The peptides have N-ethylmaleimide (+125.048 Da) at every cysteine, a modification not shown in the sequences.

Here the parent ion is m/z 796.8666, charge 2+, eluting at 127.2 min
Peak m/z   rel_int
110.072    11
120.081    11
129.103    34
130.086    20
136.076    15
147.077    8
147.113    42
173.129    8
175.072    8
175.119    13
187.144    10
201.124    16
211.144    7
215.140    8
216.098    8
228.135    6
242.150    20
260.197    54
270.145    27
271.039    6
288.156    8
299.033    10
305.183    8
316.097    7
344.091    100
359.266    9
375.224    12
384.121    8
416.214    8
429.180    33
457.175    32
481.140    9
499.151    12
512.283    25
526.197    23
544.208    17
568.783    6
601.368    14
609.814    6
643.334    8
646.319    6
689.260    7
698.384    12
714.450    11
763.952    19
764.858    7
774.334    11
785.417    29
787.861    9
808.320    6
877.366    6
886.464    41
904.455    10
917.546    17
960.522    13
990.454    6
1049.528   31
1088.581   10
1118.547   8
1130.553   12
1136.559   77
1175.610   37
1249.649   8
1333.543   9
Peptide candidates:
* CDISYTSSVHDLK [0.99]
Mods: only the fixed ones | Explained intensity: 65% | Backbone bonds with an ion: 10 of 12 | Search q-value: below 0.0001 | Source protein: Protein purity of essence (poe, Q9VLT5) | Organism: Drosophila melanogaster | Neutral mass: 1591.719 Da | Stretches of unproven order: C1-D2, S8-V9
Peak identities: 110.072 imm(H), 129.103 y1-H2O, 130.086 y1-NH3, 136.076 imm(Y), 147.077 internal-SS-CO, 147.113 y1, 173.129 internal-IS-CO, 175.072 internal-SS, 201.124 internal-IS, 260.197 y2, 316.097 a2, 344.091 b2, 375.224 y3, 429.180 a3, 457.175 b3, 512.283 y4, 526.197 b4-H2O, 544.208 b4, 568.783 y10^2, 689.260 b5-H2O, 698.384 y6, 785.417 y7, 787.861 p-H2O^2, 808.320 b6, 886.464 y8, 1049.528 y9, 1118.547 y10-H2O, 1136.559 y10, 1249.649 y11, 1333.543 b11

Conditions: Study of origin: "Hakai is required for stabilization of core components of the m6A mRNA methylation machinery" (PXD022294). Taxon: Drosophila melanogaster. Digested with trypsin. The instrument in this experiment was Q Exactive Plus; ions were fragmented by HCD.